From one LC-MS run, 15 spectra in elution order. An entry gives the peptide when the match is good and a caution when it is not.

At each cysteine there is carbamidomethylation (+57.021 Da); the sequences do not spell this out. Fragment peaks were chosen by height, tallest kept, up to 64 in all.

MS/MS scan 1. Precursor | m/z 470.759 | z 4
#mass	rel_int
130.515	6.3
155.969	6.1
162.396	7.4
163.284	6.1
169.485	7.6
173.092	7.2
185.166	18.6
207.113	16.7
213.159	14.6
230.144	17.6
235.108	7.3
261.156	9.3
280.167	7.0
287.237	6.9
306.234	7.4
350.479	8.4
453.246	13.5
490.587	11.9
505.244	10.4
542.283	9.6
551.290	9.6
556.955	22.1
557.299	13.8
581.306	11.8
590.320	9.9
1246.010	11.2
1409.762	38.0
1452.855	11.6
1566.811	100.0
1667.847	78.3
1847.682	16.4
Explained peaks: 230.144 [y3 2+] | 490.587 [y14 3+] | 1566.811 [y15] | 1667.847 [y16] | 213.159 [b2] | 581.306 [b12-NH3 2+] | 185.166 [a2]
Likeliest peptide: LVTPGIRPAGSEAGDQRR
Match confidence: toss-up, 60%

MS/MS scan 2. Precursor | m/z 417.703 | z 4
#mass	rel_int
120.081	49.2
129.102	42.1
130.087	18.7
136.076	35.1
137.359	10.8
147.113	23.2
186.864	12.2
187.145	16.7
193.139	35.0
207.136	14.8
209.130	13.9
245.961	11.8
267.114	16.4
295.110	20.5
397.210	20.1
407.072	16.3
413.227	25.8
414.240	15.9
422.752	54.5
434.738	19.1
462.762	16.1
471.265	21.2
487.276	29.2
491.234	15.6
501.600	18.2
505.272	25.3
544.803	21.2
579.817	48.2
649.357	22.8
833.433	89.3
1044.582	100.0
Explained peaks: no ion series assigned
Likeliest peptide: no reliable match

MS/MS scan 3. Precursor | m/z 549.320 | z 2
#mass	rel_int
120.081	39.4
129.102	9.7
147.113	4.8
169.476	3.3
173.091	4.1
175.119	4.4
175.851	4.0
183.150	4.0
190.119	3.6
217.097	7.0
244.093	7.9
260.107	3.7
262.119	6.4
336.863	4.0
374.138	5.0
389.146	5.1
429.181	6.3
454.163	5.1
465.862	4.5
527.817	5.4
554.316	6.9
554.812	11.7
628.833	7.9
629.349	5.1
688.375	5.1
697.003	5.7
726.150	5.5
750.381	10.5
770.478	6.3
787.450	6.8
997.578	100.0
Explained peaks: no ion series assigned
Likeliest peptide: not identified

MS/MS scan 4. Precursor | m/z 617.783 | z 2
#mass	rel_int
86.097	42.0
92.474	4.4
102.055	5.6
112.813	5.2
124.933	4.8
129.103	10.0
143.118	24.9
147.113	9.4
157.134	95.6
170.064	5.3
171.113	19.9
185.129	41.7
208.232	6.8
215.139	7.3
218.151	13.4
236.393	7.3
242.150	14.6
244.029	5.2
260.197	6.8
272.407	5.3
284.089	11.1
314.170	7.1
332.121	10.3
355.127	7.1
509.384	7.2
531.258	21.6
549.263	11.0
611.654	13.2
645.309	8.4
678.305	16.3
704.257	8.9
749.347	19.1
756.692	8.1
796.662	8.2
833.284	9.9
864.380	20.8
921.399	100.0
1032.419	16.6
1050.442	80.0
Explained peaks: no ion series assigned
Likeliest peptide: unidentified

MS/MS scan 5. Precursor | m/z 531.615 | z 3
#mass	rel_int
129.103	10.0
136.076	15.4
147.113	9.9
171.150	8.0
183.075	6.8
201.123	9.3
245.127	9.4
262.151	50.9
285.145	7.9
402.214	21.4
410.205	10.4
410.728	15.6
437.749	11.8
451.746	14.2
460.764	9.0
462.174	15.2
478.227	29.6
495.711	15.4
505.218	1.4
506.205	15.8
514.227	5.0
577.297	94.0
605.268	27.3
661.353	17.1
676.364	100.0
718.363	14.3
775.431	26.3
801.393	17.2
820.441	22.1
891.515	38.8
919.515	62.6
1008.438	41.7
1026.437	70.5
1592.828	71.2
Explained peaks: 147.113 [y1] | 661.353 [y6] | 183.075 [b2] | 506.205 [b5] | 605.268 [b6] | 718.363 [b7] | 410.205 [b8 2+] | 129.103 [y1-H2O] | 801.393 [b8-H2O] | 1592.828 [p]
Likeliest peptide: [Gln->pyro-Glu]-QAGHEVITIEKEAGK
Match confidence: very likely, 90%
Probable second peptide in the scan: KRPFYQVVVTDSR [z=3] - 262.151 [y2] | 478.227 [y4] | 577.297 [y5] | 676.364 [y6] | 775.431 [y7] | 919.515 [b7]

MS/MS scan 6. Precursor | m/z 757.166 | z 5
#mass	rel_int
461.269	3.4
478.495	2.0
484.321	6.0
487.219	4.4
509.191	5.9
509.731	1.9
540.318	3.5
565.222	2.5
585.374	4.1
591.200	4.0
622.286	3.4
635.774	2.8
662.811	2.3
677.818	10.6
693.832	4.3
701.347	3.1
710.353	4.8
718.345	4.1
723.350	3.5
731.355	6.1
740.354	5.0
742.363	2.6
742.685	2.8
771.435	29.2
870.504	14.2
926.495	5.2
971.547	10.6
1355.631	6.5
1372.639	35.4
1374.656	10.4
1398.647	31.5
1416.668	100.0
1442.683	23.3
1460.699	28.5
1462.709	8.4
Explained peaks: no ion series assigned
Likeliest peptide: not identified

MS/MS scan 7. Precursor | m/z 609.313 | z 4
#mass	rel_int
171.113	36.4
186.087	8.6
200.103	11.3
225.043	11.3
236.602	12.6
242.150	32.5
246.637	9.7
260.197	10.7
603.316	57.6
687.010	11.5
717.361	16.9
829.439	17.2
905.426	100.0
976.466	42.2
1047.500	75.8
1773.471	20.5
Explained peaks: no ion series assigned
Likeliest peptide: unassigned
Several fragments fit a peptide of similar m/z: AVAAGMNPMDLK [z=2] - 171.113 [b2] | 242.150 [b3] | 260.197 [y2] | 603.316 [y5] | 717.361 [y6] | 905.426 [y8] | 1047.500 [y10]

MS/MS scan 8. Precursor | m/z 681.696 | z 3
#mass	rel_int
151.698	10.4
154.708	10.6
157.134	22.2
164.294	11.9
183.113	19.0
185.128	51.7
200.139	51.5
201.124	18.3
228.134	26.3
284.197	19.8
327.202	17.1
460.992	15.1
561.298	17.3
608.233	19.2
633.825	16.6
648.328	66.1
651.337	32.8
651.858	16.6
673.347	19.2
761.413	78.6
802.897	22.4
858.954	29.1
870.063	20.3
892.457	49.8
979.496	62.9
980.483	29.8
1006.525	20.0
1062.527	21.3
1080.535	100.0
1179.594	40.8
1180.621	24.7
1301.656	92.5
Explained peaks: no ion series assigned
Likeliest peptide: unidentified
Several fragments fit a peptide of similar m/z: IAVTSMLSASAQGK [z=2] - 185.128 [b2] | 284.197 [b3] | 561.298 [y6] | 648.328 [y7] | 761.413 [y8] | 892.457 [y9] | 1080.535 [y11]

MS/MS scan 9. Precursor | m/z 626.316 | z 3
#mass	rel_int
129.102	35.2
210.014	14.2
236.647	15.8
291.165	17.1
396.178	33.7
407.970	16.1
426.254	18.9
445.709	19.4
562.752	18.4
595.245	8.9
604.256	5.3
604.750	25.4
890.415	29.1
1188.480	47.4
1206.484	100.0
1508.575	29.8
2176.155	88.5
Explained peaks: 396.178 [b7 2+] | 890.415 [b8] | 445.709 [b8 2+]
Likeliest peptide: TSNHHDVVLNWLKENA
Match confidence: toss-up, 60%

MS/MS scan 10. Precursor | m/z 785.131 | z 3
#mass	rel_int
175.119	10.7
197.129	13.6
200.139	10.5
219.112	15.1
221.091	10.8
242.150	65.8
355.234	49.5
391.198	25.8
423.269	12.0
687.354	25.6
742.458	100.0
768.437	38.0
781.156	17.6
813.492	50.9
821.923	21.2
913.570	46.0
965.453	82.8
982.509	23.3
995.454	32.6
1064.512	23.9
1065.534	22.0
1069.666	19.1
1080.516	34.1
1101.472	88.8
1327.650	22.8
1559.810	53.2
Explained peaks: no ion series assigned
Likeliest peptide: no confident match

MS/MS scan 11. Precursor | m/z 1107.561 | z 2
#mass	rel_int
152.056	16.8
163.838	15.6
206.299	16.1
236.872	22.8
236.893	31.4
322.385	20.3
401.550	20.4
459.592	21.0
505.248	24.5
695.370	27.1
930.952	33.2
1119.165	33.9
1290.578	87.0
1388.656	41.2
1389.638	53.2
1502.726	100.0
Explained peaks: no ion series assigned
Likeliest peptide: no reliable match

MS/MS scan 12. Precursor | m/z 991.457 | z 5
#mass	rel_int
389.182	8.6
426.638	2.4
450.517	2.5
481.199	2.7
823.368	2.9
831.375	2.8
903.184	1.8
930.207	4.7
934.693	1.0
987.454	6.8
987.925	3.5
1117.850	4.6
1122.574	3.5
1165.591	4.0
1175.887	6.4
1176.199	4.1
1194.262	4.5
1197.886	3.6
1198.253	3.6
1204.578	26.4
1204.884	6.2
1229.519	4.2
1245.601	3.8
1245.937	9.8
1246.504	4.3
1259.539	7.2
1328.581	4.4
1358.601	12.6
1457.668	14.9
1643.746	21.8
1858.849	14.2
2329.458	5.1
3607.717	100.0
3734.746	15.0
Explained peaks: no ion series assigned
Likeliest peptide: no confident match

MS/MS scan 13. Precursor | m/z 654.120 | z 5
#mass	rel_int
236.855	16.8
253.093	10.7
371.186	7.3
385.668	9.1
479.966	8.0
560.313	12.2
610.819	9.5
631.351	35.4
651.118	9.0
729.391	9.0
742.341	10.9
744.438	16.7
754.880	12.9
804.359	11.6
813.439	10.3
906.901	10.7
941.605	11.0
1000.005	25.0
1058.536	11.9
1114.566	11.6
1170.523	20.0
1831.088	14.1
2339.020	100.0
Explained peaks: no ion series assigned
Likeliest peptide: no peptide assigned

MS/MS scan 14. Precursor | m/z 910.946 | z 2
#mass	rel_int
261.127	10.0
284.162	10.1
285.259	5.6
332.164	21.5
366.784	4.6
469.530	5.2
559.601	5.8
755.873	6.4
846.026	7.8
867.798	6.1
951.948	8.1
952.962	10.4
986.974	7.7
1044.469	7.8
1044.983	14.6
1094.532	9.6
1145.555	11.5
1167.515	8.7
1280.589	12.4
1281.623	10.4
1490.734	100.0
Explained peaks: no ion series assigned
Likeliest peptide: none found

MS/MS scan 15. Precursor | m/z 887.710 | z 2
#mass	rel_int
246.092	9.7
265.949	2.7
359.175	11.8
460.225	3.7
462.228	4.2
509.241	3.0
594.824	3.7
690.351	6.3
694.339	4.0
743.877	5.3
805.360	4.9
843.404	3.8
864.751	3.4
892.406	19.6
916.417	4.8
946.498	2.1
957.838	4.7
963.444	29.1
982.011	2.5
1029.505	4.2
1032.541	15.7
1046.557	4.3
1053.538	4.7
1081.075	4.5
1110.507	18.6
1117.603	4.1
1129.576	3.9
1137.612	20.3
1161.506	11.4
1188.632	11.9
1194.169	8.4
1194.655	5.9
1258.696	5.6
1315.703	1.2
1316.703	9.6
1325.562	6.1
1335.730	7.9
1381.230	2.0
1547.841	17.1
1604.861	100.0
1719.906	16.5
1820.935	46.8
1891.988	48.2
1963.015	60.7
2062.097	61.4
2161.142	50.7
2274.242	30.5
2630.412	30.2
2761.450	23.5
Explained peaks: no ion series assigned
Likeliest peptide: no confident match
Several fragments fit a peptide of similar m/z: NMITGAAQMDGAILVVAATDGPMPQTREHILLGR [z=4] - 246.092 [b2] | 359.175 [b3] | 460.225 [b4] | 1161.506 [b12] | 1547.841 [y13] | 1604.861 [y14] | 1719.906 [y15] | 1820.935 [y16] | 1891.988 [y17] | 1963.015 [y18] | 2062.097 [y19] | 2161.142 [y20] | 2274.242 [y21] | 2630.412 [y25] | 2761.450 [y26]

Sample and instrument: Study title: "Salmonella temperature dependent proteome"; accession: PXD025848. This one is from Salmonella enterica subsp. enterica serovar Typhimurium str. 14028S. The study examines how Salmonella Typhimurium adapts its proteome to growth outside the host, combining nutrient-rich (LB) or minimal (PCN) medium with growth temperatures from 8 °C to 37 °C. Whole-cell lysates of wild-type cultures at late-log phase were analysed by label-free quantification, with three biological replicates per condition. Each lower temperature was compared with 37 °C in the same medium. Sample details: strain: 14028s (NCTC 12023); genotype: wild type; material: whole cell lysate; treatment: growth temperature 20 °C; medium: LB medium. The protein sample was treated with trypsin for digestion. Acquired on Q Exactive.